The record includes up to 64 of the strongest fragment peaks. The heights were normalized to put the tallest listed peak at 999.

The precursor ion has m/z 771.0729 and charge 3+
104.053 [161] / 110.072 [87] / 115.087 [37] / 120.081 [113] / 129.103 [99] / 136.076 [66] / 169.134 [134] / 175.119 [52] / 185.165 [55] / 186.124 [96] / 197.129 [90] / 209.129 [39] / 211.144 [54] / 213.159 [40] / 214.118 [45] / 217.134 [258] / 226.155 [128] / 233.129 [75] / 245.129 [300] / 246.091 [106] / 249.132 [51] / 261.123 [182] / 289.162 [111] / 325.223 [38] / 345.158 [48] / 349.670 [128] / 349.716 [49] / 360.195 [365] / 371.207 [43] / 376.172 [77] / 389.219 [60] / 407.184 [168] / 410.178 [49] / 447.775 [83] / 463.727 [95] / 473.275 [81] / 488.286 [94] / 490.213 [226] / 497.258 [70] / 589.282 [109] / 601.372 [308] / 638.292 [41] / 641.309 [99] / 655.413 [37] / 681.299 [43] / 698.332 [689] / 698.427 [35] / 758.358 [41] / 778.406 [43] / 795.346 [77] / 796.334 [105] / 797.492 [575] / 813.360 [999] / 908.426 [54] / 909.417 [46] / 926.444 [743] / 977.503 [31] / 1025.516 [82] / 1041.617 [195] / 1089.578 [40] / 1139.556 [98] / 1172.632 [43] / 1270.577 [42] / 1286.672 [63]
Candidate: KPYVLPVPFMNVLN[+0.9840]GGSHAGGR
Certainty: 99%
PTMs: deamidation on N14 | Elemental formula: C105H163N29O28S | Theoretical neutral mass: 2310.1943 Da | Explained intensity: 93% | Cleavages seen: 18 of 21 | From protein: Enolase (emp-7, Q7RV85) | Protein's organism: Neurospora crassa | Order not fixed by the main ion series: K1-P2, G16-S17
Peak identities: 813.360 (y9); 926.444 (y10); 698.332 (y8); 797.492 (b7); 360.195 (y4); 601.372 (b5); 245.129 (PF internal); 217.134 (PF-CO internal); 490.213 (PFMN internal); 1041.617 (b9); 261.123 (PY internal); 407.184 (y9++); 104.053 (immonium M); 169.134 (PV-CO internal); 226.155 (b2); 349.670 (y8++); 120.081 (immonium F); 289.162 (y3); 589.282 (PFMNV internal); 246.091 (MN internal); 796.334 (y9-NH3); 641.309 (y7); 1139.556 (y12); 186.124 (NV-CO internal); 463.727 (y10++); 488.286 (b4); 197.129 (PV internal); 110.072 (immonium H); 447.775 (b8++); 1025.516 (y11); 473.275 (PYVL internal); 376.172 (PFM internal); 795.346 (y9-H2O); 233.129 (PY-CO internal); 497.258 (y5); 136.076 (immonium Y); 389.219 (b3); 185.165 (VL-CO internal); 908.426 (y10-H2O); 211.144 (LP internal); 175.119 (y1); 249.132 (y5++); 349.716 (b6++); 345.158 (MNV internal); 909.417 (y10-NH3); 214.118 (NV internal); 371.207 (b3-H2O); 681.299 (y8-NH3); 213.159 (VL internal); 209.129 (b2-NH3); 698.427 (b6)

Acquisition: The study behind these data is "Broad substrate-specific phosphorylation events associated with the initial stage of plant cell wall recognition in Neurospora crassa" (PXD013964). Species sampled: Neurospora crassa. Recorded for this sample: strain: FGSC 2489; genotype: wild type; medium: Vogel's salts, pre-grown on 2% sucrose; treatment: D-galacturonic acid + L-rhamnose; dose: 1 mM each; time: 2 minute. Enzyme used for proteolysis: trypsin. Mass spectrometer used: Q Exactive.